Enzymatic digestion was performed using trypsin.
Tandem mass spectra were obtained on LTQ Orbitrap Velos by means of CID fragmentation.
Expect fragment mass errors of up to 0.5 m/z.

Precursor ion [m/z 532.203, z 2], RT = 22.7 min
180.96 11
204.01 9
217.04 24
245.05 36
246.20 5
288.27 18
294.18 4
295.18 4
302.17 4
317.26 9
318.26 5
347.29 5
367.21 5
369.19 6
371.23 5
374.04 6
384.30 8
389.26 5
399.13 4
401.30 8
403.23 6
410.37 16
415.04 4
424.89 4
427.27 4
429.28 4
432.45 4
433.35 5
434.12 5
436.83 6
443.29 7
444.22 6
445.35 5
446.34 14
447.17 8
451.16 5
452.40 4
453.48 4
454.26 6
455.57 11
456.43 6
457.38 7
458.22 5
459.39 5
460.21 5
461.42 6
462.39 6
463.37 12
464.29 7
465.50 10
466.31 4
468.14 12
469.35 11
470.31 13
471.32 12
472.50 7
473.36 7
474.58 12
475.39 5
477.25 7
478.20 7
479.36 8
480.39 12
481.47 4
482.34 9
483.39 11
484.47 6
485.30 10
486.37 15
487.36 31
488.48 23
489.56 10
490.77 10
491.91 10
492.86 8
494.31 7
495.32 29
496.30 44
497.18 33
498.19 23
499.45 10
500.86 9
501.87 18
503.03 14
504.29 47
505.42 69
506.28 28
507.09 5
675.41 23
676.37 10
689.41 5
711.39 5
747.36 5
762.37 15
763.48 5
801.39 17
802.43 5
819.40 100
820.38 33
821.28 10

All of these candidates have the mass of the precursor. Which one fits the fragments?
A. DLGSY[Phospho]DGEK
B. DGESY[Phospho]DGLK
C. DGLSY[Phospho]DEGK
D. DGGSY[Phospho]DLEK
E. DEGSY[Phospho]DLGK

Answer: E

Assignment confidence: 99%
Ions assigned:
| m/z | ion |
|---|---|
| 204.01 | y2 |
| 217.04 | a2 |
| 245.05 | b2 |
| 302.17 | b3 |
| 317.26 | y3 |
| 371.23 | b4-H2O |
| 389.26 | b4 |
| 410.37 | y7 2+ |
| 675.41 | y5 |
| 676.37 | y5 iso1 |
| 747.36 | b6 |
| 762.37 | y6 |
| 763.48 | y6 iso1 |
| 801.39 | y7-H2O |
| 819.40 | y7 |
| 820.38 | y7 iso1 |